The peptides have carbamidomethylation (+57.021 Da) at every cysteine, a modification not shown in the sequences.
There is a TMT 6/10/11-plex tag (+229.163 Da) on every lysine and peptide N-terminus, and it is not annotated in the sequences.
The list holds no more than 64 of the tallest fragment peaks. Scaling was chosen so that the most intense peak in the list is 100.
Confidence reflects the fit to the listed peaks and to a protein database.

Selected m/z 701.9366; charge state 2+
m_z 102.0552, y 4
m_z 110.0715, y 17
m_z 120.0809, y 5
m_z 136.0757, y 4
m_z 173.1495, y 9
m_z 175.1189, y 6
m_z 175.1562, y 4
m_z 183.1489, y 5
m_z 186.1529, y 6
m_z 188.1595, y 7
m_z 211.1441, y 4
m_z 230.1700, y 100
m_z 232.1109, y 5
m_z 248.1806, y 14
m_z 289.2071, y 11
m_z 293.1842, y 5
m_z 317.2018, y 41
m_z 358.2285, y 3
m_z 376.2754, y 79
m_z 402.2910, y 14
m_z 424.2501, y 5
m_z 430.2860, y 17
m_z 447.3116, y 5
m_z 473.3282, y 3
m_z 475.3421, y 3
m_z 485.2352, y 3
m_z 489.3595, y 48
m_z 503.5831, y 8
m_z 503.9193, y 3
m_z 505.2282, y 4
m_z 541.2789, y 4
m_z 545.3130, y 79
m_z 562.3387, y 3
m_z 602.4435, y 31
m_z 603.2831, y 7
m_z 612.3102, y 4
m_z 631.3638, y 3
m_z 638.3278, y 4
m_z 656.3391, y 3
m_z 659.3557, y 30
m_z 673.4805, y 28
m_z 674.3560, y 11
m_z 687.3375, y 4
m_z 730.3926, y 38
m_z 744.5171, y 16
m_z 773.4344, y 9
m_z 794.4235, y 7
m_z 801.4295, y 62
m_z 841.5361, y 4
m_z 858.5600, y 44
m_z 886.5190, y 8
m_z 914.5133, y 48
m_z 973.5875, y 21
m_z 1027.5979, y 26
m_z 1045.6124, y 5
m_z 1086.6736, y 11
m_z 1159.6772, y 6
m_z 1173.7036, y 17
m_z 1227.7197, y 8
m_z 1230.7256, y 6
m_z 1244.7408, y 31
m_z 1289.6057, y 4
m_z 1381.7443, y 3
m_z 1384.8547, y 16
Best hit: SIDNAALLK
Conf.: very high, 99%
Formula: C57[13C]8H113N13[15N]2O18
Theoretical neutral mass: 1401.8597 Da
Mass error: -0.8 ppm
Backbone bonds with an ion: 8 of 8
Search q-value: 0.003
Explained peaks:
m_z 102.0552, y 4, ion none
m_z 110.0715, y 17, ion none
m_z 120.0809, y 5, ion none
m_z 136.0757, y 4, ion none
m_z 173.1495, y 9, ion none
m_z 175.1189, y 6, ion none
m_z 175.1562, y 4, ion none
m_z 183.1489, y 5, ion none
m_z 186.1529, y 6, ion none
m_z 188.1595, y 7, ion none
m_z 211.1441, y 4, ion none
m_z 230.1700, y 100, ion intact tag
m_z 232.1109, y 5, ion none
m_z 248.1806, y 14, ion none
m_z 289.2071, y 11, ion a1+
m_z 293.1842, y 5, ion none
m_z 317.2018, y 41, ion b1+
m_z 358.2285, y 3, ion none
m_z 376.2754, y 79, ion y1+
m_z 402.2910, y 14, ion a2+
m_z 424.2501, y 5, ion none
m_z 430.2860, y 17, ion b2+
m_z 447.3116, y 5, ion none
m_z 473.3282, y 3, ion none
m_z 475.3421, y 3, ion none
m_z 485.2352, y 3, ion none
m_z 489.3595, y 48, ion y2+
m_z 503.5831, y 8, ion none
m_z 503.9193, y 3, ion none
m_z 505.2282, y 4, ion none
m_z 541.2789, y 4, ion none
m_z 545.3130, y 79, ion b3+
m_z 562.3387, y 3, ion none
m_z 602.4435, y 31, ion y3+
m_z 603.2831, y 7, ion none
m_z 612.3102, y 4, ion none
m_z 631.3638, y 3, ion a4+
m_z 638.3278, y 4, ion none
m_z 656.3391, y 3, ion none
m_z 659.3557, y 30, ion b4+
m_z 673.4805, y 28, ion y4+
m_z 674.3560, y 11, ion none
m_z 687.3375, y 4, ion none
m_z 730.3926, y 38, ion b5+
m_z 744.5171, y 16, ion y5+
m_z 773.4344, y 9, ion a6+
m_z 794.4235, y 7, ion none
m_z 801.4295, y 62, ion b6+
m_z 841.5361, y 4, ion y6-NH3+
m_z 858.5600, y 44, ion y6+
m_z 886.5190, y 8, ion a7+
m_z 914.5133, y 48, ion b7+
m_z 973.5875, y 21, ion y7+
m_z 1027.5979, y 26, ion b8+
m_z 1045.6124, y 5, ion none
m_z 1086.6736, y 11, ion y8+
m_z 1159.6772, y 6, ion none
m_z 1173.7036, y 17, ion none
m_z 1227.7197, y 8, ion none
m_z 1230.7256, y 6, ion none
m_z 1244.7408, y 31, ion none
m_z 1289.6057, y 4, ion none
m_z 1381.7443, y 3, ion none
m_z 1384.8547, y 16, ion none

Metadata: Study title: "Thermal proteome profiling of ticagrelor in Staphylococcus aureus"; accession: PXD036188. organism=Staphylococcus aureus. Sample details: tmt mix: ticagrelor doses and temperatures (2D thermal proteome profiling). Enzyme: trypsin. Acquired on Q Exactive.